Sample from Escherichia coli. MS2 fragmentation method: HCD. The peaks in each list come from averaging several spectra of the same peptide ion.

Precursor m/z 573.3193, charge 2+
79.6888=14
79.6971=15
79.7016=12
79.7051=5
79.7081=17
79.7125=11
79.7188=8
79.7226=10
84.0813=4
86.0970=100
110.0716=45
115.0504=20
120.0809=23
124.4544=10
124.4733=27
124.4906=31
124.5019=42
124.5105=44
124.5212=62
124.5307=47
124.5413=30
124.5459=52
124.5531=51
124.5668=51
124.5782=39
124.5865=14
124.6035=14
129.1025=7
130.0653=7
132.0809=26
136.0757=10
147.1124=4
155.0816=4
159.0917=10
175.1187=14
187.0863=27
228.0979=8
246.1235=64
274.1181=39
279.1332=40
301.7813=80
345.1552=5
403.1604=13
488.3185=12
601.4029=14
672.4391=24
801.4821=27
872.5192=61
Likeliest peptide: SWAEAISLLR (prob. 99%)
Theoretical neutral mass: 1144.6241 Da
Intensity explained: 29%
Protein: Uridylate kinase (pyrH, P0A7E9)
Species: Escherichia coli
Order taken from the database: S1-W2, S7-L9
Assigned peaks:
- 86.0970: imm. L/I
- 159.0917: imm. W
- 175.1187: y1
- 246.1235: a2
- 274.1181: b2
- 345.1552: b3
- 488.3185: y4
- 601.4029: y5
- 672.4391: y6
- 801.4821: y7
- 872.5192: y8